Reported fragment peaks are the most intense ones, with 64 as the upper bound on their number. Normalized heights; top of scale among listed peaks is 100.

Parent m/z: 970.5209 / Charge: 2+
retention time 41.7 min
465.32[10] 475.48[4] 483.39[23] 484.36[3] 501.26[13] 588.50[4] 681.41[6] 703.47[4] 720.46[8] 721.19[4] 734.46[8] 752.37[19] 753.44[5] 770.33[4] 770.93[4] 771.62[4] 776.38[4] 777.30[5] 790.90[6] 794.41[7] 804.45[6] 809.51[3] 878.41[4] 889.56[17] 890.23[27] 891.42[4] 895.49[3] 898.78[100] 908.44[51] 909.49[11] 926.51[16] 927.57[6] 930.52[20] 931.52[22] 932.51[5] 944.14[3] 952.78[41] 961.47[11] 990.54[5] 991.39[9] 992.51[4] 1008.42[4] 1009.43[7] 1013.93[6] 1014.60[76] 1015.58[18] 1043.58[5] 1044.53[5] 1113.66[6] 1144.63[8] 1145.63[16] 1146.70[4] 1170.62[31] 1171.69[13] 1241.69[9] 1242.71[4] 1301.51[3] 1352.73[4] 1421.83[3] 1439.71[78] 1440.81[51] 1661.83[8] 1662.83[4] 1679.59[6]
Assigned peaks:
y5 588.50
y6 703.47
y7 804.45
y9 1014.60
y10 1113.66
y11 1170.62
y12 1241.69
y14 1439.71
y14^2 720.46
y15^2 770.93
y18^2 898.78
b6 501.26
b9 770.33
b11 926.51
b15 1352.73
y14-H2O 1421.83
y18-H2O^2 889.56
b8-H2O 681.41
b9-H2O 752.37
b10-H2O 809.51
b11-H2O 908.44
b18-H2O 1661.83
parent-H2O^2 961.47
b9-H2O 13C 753.44
b11-H2O 13C 909.49
b11 13C 927.57
y9 13C 1015.58
y11 13C 1171.69
y12 13C 1242.71
y14 13C 1440.81
b18-H2O 13C 1662.83
Ranking:
  GSPTGTPTAGVPITDLTINK	very high, 99%
PTMs: none | Chemical formula: C84H142N22O30 | Calculated monoisotopic mass: 1939.0262 Da | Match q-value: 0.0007 | Measured neutral mass: 1939.027 Da | Cleavage: one end was not made by the enzyme

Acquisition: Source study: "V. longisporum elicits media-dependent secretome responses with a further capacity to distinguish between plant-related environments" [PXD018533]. The sample comes from Verticillium longisporum. Conditions of this sample: strain: Vl43; material: culture supernatant (exoproteome); medium: simulated xylem medium; time: 4 days in test medium after 4 days pre-culture. The protease here was trypsin. The measurements used LTQ Orbitrap Velos as the mass spectrometer and CID for fragmentation. Fragment tolerance: 0.5 m/z.